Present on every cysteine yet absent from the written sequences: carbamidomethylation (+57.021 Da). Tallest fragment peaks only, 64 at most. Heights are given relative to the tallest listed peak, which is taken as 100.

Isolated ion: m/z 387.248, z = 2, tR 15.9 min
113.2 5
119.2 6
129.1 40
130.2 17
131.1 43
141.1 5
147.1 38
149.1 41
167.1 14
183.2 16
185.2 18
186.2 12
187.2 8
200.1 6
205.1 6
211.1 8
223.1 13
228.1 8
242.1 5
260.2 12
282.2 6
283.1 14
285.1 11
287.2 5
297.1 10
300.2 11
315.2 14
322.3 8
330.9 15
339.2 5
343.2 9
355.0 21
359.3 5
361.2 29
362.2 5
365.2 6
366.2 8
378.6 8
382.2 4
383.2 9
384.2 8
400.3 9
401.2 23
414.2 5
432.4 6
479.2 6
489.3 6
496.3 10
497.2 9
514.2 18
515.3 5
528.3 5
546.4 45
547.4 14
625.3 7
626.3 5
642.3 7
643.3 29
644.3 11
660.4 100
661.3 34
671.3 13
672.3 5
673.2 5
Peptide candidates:
1) INGKTLK - 0.50
2) LNGKTLK - 0.50
The sequence fits with Ile and with Leu.
Peak labels, taking the likeliest candidate:
  660.4 y6
  546.4 y5
  129.1 y1-H2O
  147.1 y1
  661.3 y6 isotope
  361.2 y3
  514.2 b5
  330.9 y6++
  547.4 y5 isotope
  260.2 y2
  285.1 b3
  496.3 b5-H2O
  343.2 y3-H2O
  228.1 b2
  211.1 b2-NH3
  642.3 y6-H2O
  489.3 y4
  200.1 a2
  515.3 b5 isotope
  242.1 y2-H2O
  362.2 y3 isotope
  528.3 y5-H2O

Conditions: The origin of the sample is Homo sapiens. Recorded for this sample: material: frozen kidney biopsy tissue; extract: IgG co-immunoprecipitation (protein G beads). Proteolysis was carried out with trypsin. Peptides were fragmented with HCD and the spectra were recorded on Orbitrap Fusion Lumos. Fragment tolerance: 0.5 m/z.